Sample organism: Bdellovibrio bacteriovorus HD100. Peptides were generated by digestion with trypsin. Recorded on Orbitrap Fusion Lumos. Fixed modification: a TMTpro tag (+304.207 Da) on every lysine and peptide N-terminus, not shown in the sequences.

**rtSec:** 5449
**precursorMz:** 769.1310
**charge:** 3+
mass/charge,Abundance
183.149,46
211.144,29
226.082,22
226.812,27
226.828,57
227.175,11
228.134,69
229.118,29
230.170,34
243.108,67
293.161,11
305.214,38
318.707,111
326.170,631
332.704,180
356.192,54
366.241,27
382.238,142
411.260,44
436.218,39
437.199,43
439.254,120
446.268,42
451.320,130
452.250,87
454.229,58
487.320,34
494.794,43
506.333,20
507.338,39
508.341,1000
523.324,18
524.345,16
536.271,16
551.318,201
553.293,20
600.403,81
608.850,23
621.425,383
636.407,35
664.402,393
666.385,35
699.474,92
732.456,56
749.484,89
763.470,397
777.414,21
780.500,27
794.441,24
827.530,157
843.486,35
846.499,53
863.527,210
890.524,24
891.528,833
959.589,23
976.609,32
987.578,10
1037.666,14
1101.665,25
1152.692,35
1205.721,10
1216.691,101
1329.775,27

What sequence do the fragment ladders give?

In neutral form, the 3+ precursor at m/z 769.1310 has a mass of 2304.371 Da.

The y ladder begins at 19.018 (water plus a proton) and is read from the C-terminus:
y1 451.320: +432.302 = K(+304.21)
y2 508.341: +57.021 = G
y3 621.425: +113.084 = L/I
y4 749.484: +128.059 = Q
y5 863.527: +114.043 = N
y6 976.609: +113.082 = L/I
Remainder from the last y ion to MH+: 1328.77 = an unread stretch

b ions in order from the N-terminus, measured from a proton (1.007):
b1 452.250: +451.243 = M(+15.99) with the terminal +304.21
b2 551.318: +99.068 = V
b3 664.402: +113.084 = L/I
b4 763.470: +99.068 = V
b5 891.528: +128.058 = Q
b7 1101.665: +210.137 = a mass that would fit L/I + P
b8 1216.691: +115.026 = D
b9 1329.775: +113.084 = L/I

That gives M(+15.99)VLVQ[210.137 Da]DLLNQLGK; these steps do not settle the rest. L is written for L/I.

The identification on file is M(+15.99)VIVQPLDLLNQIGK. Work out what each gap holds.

The gap of 210.137 is PL, calculated 210.137.
Its calculated mass is 2304.374 Da, and the precursor gives 2304.371.

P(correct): 99%
Ions assigned:
- int(PL-28), 183.149
- int(PL), 211.144
- int(LL), 227.175
- int(VQ), 228.134
- int(LD), 229.118
- int(NQ), 243.108
- cleaved tag, 305.214
- int(PLD), 326.170
- int(LNQ), 356.192
- int(PLDL), 439.254
- y1, 451.320
- b1, 452.250
- int(QPLD), 454.229
- b2-64, 487.320
- y2, 508.341
- a2, 523.324
- b2, 551.318
- b3-64, 600.403
- y3, 621.425
- a3, 636.407
- b3, 664.402
- int(PLDLLN), 666.385
- b4-64, 699.474
- y4-17, 732.456
- y4, 749.484
- b4, 763.470
- b5-64, 827.530
- y5-17, 846.499
- y5, 863.527
- b5, 891.528
- y6-17, 959.589
- y6, 976.609
- b7-64, 1037.666
- b7, 1101.665
- b8-64, 1152.692
- b8, 1216.691
- b9, 1329.775